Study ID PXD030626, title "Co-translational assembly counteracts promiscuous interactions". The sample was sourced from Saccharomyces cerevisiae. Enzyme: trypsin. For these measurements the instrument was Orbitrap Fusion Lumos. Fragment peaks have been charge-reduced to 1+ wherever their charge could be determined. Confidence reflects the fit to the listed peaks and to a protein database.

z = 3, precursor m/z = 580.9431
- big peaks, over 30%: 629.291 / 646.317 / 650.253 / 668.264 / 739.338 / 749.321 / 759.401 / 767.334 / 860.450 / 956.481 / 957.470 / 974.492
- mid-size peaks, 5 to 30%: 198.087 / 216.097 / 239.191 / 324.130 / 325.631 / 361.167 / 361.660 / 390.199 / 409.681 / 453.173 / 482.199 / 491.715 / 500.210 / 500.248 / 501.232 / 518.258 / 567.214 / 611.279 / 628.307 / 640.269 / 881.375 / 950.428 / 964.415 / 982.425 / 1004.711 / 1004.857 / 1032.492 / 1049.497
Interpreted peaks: 198.087 (internal NT-H2O); 216.097 (internal NT); 324.130 (b3); 325.631 (b6-H2O²⁺); 390.199 (y3); 453.173 (b4); 482.199 (internal HENT); 491.715 (b9²⁺); 500.210 (internal QQNE); 500.248 (y4-H2O); 501.232 (y4-NH3); 518.258 (y4); 567.214 (b5); 628.307 (y5-H2O); 629.291 (y5-NH3); 640.269 (a6); 646.317 (y5); 650.253 (b6-H2O); 668.264 (b6); 739.338 (a7); 749.321 (b7-H2O); 759.401 (y6); 767.334 (b7); 860.450 (y7); 881.375 (b8); 956.481 (y8-H2O); 957.470 (y8-NH3); 964.415 (b9-H2O); 974.492 (y8); 982.425 (b9)
Proposed sequence: GEHENTVNTLQQNEK
Certainty: high
Monoisotopic mass: 1739.8075 Da | Share of listed intensity explained: 90% | Bonds covered: 10 of 14 | Organism: Saccharomyces cerevisiae | Observed mass: 1739.807 Da | Residues whose order the peaks leave open: G1-H3, N13-K15